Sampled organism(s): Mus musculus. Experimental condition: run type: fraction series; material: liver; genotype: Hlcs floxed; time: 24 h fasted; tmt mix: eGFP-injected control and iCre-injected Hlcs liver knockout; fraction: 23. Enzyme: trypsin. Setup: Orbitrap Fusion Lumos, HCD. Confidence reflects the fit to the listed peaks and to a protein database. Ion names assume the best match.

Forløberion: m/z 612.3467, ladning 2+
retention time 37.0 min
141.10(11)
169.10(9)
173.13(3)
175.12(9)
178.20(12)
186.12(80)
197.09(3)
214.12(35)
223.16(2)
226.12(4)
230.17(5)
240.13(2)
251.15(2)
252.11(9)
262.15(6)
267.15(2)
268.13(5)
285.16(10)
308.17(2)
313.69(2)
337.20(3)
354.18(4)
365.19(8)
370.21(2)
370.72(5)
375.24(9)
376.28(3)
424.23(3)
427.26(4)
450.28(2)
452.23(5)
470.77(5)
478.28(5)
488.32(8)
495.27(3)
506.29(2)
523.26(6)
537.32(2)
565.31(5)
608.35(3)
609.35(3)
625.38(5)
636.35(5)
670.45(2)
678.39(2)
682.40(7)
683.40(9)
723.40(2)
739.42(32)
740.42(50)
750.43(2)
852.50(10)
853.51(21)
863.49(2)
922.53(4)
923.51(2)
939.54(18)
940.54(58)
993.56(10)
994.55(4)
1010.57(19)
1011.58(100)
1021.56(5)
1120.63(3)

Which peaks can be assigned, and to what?
175.12  y1 +R
262.15  y2 +S
375.24  y3 +I
488.32  y4 +I
625.38  y5 +H
682.40  y6 +G
739.42  y7 +G
370.21  y7 2+
852.50  y8 +L
939.54  y9 +S
1010.57  y10 +A
214.12  b2 +NV
285.16  b3 +A
608.35  y5-NH3
197.09  b2-NH3
267.15  b3-H2O
268.13  b3-NH3
354.18  b4-H2O
186.12  a2
223.16  int HI-CO
251.15  int HI
252.11  int GGH
308.17  int GHI
365.19  int LGGH

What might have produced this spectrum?
  NVASLGGHIISR (prob. 99%)

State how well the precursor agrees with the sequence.
With a calculated m/z of 612.3464, the error comes to +0.5 ppm.

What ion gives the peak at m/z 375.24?
What appears at m/z 375.24 is y3, namely the last 3 residues (ISR), charge 1+.

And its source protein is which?
Aldehyde oxidase 3 (Aox3, G3X982), residues 351 to 362.